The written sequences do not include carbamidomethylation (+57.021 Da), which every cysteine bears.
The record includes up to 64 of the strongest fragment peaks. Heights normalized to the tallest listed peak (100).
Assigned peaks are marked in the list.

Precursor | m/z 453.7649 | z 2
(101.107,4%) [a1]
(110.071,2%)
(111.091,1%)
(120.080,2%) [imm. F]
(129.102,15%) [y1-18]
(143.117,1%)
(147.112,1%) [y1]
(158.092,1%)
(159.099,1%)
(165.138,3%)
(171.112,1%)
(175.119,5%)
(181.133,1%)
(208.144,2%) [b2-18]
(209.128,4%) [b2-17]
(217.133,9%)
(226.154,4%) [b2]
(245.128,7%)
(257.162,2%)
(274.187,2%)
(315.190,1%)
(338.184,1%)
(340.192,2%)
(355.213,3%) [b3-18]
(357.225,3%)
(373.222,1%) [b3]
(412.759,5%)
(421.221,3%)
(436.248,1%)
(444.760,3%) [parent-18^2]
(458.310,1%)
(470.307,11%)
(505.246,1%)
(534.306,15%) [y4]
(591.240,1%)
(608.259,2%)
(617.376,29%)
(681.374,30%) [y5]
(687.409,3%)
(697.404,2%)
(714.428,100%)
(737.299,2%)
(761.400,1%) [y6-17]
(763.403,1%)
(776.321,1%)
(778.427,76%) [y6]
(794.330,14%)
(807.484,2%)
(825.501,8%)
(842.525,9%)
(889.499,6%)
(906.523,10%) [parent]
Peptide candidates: {"KPFQMKK": 0.85}
Mods: none
Theoretical neutral mass: 905.5157 Da
Precursor error: -0.5 ppm
Stretches of unproven order: Q4-K6

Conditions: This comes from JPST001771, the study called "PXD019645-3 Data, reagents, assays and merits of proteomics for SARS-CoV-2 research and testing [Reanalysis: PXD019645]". Conditions of this sample: material: cells. The peptides come from proteins digested with trypsin. Spectra from Orbitrap Fusion Lumos.